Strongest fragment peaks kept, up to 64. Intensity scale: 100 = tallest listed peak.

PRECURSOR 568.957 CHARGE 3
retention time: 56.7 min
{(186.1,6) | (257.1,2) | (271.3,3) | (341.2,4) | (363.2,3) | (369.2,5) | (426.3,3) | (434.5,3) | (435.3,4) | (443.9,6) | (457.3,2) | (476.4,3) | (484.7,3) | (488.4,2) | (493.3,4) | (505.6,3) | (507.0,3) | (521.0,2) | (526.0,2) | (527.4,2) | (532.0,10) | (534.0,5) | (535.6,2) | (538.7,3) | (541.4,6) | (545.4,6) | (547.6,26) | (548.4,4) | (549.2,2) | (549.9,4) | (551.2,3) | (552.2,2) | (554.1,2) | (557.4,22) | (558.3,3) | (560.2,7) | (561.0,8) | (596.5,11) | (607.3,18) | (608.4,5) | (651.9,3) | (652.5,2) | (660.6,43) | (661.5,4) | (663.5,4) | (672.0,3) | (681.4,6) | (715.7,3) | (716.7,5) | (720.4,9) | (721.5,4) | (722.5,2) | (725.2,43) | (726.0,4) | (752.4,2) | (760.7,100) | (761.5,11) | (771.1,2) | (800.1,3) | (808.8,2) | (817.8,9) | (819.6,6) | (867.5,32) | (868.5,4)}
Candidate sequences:
1. ANAEQESRVLMLSEK, confident
Theoretical neutral mass: 1703.8512 Da
Matched intensity: 54%
Cleavages seen: 11 of 14
Measured neutral mass: 1703.849 Da
Residues whose order the peaks leave open: S7-R8, S13-K15
Peak labels:
mz,ion
363.2,y3
476.4,y4
607.3,y5
720.4,y6
819.6,y7
532.0,y9^2
596.5,y10^2
660.6,y11^2
725.2,y12^2
760.7,y13^2
817.8,y14^2
186.1,b2
257.1,b3
493.3,b9^2
549.9,b10^2
608.4,y5 iso1
721.5,y6 iso1

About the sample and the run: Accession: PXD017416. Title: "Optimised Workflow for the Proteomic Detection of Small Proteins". Taxonomy: Bacillus subtilis subsp. subtilis str. 168. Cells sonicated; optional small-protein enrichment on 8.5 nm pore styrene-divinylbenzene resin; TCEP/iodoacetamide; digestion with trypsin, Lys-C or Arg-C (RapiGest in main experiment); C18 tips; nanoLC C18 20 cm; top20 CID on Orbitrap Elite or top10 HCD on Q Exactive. The sample: strain: 168 trp+; material: cells; extract: Lys-C digest; method: LTQ Orbitrap Elite, CID. The proteins were cleaved with trypsin. The fragments were produced by CID. Fragments were measured at unit resolution, so match them within 0.5 m/z.